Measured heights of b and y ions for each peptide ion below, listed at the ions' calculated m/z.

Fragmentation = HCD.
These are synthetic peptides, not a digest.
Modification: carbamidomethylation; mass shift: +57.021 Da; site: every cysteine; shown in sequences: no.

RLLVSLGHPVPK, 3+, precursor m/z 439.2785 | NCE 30
m/z 147.113 y 35 label y1
m/z 220.647 y 4 label y4^2
m/z 244.166 y 95 label y2
m/z 270.192 y 5 label b2
m/z 289.176 y 12 label y5^2
m/z 317.687 y 7 label y6^2
m/z 343.234 y 6 label y3
m/z 383.277 y 38 label b3
m/z 417.745 y 7 label y8^2
m/z 438.774 y 68 label b8^2
m/z 440.287 y 48 label y4
m/z 482.345 y 22 label b4
m/z 487.301 y 23 label b9^2
m/z 536.835 y 70 label b10^2
m/z 569.377 y 44 label b5
m/z 577.346 y 7 label y5
m/z 634.367 y 26 label y6
m/z 682.461 y 10 label b6
m/z 739.482 y 100 label b7
m/z 747.451 y 8 label y7
m/z 834.483 y 11 label y8
m/z 876.541 y 22 label b8

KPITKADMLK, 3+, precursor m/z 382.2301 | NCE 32
m/z 147.113 y 100 label y1
m/z 226.155 y 13 label b2
m/z 260.197 y 35 label y2
m/z 339.239 y 10 label b3
m/z 353.202 y 6 label y6^2
m/z 377.727 y 5 label b7^2
m/z 391.237 y 43 label y3
m/z 403.726 y 20 label y7^2
m/z 440.287 y 20 label b4
m/z 443.247 y 3 label b8^2
m/z 460.268 y 16 label y8^2
m/z 499.789 y 17 label b9^2
m/z 506.264 y 33 label y4
m/z 508.794 y 39 label y9^2
m/z 568.382 y 3 label b5
m/z 577.301 y 61 label y5
m/z 705.396 y 25 label y6
m/z 754.446 y 4 label b7
m/z 806.444 y 93 label y7
m/z 885.486 y 4 label b8
m/z 919.528 y 22 label y8

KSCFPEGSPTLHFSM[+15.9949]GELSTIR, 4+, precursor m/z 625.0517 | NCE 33
m/z 175.119 y 25 label y1
m/z 216.134 y 4 label b2
m/z 288.203 y 12 label y2
m/z 295.187 y 7 label y5^2
m/z 310.647 y 13 label b5^2
m/z 375.168 y 13 label b6^2
m/z 376.165 y 9 label b3
m/z 389.251 y 26 label y3
m/z 403.679 y 8 label b7^2
m/z 447.195 y 7 label b8^2
m/z 476.283 y 100 label y4
m/z 523.233 y 98 label b4
m/z 535.608 y 18 label y14^3
m/z 589.367 y 80 label y5
m/z 620.286 y 9 label b5
m/z 647.316 y 26 label y11^2
m/z 658.991 y 5 label y18^3
m/z 703.858 y 10 label y12^2
m/z 718.409 y 4 label y6
m/z 744.851 y 4 label b13^2
m/z 749.329 y 17 label b6
m/z 754.382 y 12 label y13^2
m/z 775.431 y 23 label y7
m/z 788.367 y 9 label b14^2
m/z 802.909 y 68 label y14^2
m/z 806.350 y 34 label b7
m/z 846.425 y 7 label y15^2
m/z 861.884 y 5 label b15^2
m/z 874.935 y 23 label y16^2
m/z 890.395 y 11 label b16^2
m/z 893.382 y 18 label b8
m/z 954.916 y 13 label b17^2
m/z 1009.498 y 16 label y9
m/z 1156.567 y 15 label y10
m/z 1293.626 y 5 label y11

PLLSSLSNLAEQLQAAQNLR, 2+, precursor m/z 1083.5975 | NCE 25
m/z 175.119 y 41 label y1
m/z 211.144 y 39 label b2
m/z 288.203 y 22 label y2
m/z 324.228 y 34 label b3
m/z 402.246 y 51 label y3
m/z 411.260 y 29 label b4
m/z 498.292 y 23 label b5
m/z 530.305 y 72 label y4
m/z 601.342 y 84 label y5
m/z 611.376 y 30 label b6
m/z 672.379 y 100 label y6
m/z 698.408 y 21 label b7
m/z 778.413 y 2 label y14^2
m/z 800.437 y 83 label y7
m/z 812.451 y 18 label b8
m/z 834.955 y 1 label y15^2
m/z 878.471 y 3 label y16^2
m/z 913.521 y 54 label y8
m/z 921.987 y 6 label y17^2
m/z 925.535 y 54 label b9
m/z 978.529 y 16 label y18^2
m/z 996.572 y 26 label b10
m/z 1041.580 y 53 label y9
m/z 1125.615 y 22 label b11
m/z 1170.623 y 62 label y10
m/z 1241.660 y 93 label y11
m/z 1253.674 y 20 label b12
m/z 1354.744 y 28 label y12
m/z 1366.758 y 22 label b13
m/z 1468.787 y 26 label y13
m/z 1494.816 y 15 label b14
m/z 1555.819 y 45 label y14
m/z 1565.853 y 12 label b15
m/z 1636.891 y 10 label b16
m/z 1668.903 y 9 label y15
m/z 1755.935 y 8 label y16
m/z 1764.949 y 4 label b17
m/z 1842.967 y 9 label y17
m/z 1878.992 y 2 label b18
m/z 1992.076 y 2 label b19

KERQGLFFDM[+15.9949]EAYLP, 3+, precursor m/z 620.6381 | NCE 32
m/z 116.071 y 100 label y1
m/z 229.155 y 12 label y2
m/z 414.246 y 1 label b3
m/z 430.243 y 1 label b7^2
m/z 503.777 y 1 label b8^2
m/z 561.291 y 8 label b9^2
m/z 599.326 y 1 label b5
m/z 634.808 y 9 label b10^2
m/z 699.330 y 30 label b11^2
m/z 712.410 y 2 label b6
m/z 734.848 y 43 label b12^2
m/z 816.380 y 22 label b13^2
m/z 872.922 y 6 label b14^2
m/z 1006.547 y 2 label b8
m/z 1121.574 y 4 label b9